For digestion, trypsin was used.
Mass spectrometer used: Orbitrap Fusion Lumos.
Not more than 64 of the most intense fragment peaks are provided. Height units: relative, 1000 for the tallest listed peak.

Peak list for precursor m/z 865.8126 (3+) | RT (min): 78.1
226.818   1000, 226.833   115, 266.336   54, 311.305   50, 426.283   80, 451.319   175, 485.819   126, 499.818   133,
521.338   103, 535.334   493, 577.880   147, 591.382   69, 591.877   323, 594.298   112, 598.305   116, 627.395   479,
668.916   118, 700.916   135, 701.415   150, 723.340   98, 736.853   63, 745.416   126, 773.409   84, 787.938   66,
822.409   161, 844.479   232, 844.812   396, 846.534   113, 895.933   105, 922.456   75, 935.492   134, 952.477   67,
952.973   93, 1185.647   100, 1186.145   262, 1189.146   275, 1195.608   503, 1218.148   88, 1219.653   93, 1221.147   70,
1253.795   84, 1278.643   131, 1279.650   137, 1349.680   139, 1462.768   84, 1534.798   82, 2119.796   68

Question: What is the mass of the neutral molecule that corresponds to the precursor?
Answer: 2594.416 Da, found by subtracting 1.00728 from the m/z and multiplying the difference by 3.

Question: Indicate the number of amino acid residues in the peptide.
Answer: 17 residues in total.

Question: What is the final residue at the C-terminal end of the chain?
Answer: Residue: arginine (R).

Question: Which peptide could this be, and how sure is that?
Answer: [TMTpro]-K[TMTpro]NFALAM[Oxidation]PYLVEQGFSR 0.99

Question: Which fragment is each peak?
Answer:
m/z 1195.61: y10
m/z 535.33: b4²⁺
m/z 627.40: b6²⁺
m/z 844.81: precursor-CH4SO³⁺ 13C
m/z 591.88: b5²⁺
m/z 844.48: precursor-CH4SO³⁺
m/z 822.41: y7
m/z 701.42: b7²⁺ 13C
m/z 1349.68: y12-CH4SO
m/z 1279.65: y11-CH4SO 13C
m/z 700.92: b7²⁺
m/z 935.49: y8
m/z 499.82: b3²⁺
m/z 1278.64: y11-CH4SO
m/z 598.31: y10²⁺
m/z 594.30: y5
m/z 723.34: y6
m/z 1253.80: b6
m/z 1462.77: y13-CH4SO
m/z 426.28: b2²⁺

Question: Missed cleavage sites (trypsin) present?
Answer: 1 altogether: after K1.